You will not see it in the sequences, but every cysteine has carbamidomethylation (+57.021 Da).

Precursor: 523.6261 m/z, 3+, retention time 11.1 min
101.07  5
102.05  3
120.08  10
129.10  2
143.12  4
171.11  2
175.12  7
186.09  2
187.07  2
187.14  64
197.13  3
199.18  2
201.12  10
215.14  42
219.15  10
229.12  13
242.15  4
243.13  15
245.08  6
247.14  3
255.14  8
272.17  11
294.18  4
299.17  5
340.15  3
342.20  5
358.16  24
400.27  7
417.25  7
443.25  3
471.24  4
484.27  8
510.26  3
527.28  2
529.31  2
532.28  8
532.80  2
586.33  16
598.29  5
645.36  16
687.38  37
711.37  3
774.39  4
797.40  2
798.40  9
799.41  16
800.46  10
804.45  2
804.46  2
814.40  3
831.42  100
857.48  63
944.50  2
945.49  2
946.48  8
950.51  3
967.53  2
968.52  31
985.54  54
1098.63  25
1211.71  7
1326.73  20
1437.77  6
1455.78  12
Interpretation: LEDLIQGLTGEKPR, near certain
Mods: none
Molecular formula: C68H117N19O23
Theoretical neutral mass: 1567.8570 Da
Precursor mass error: -0.3 ppm
Matched intensity: 62%
Bonds covered: 13 of 13
Identified fragments: 175.12 y1; 272.17 y2; 400.27 y3; 529.31 y4; 586.33 y5; 687.38 y6; 800.46 y7; 857.48 y8; 985.54 y9; 1098.63 y10; 1211.71 y11; 1326.73 y12; 1455.78 y13; 243.13 b2; 358.16 b3; 471.24 b4; 255.14 y2-NH3; 967.53 y9-H2O; 968.52 y9-NH3; 484.27 y9-H2O++; 1437.77 y13-H2O; 340.15 b3-H2O; 215.14 a2; 443.25 a4; 143.12 int GL-CO; 171.11 int GL; 186.09 int QG; 187.07 int GE; 201.12 int DL-CO; 229.12 int DL; 242.15 int IQ; 245.08 int ED; 299.17 int IQG; 342.20 int DLI; 101.07 imm. Q; 102.05 imm. E

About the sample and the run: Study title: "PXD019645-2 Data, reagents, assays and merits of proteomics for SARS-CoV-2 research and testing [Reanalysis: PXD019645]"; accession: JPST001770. Digest: trypsin. Note that the instrument was Orbitrap Fusion Lumos.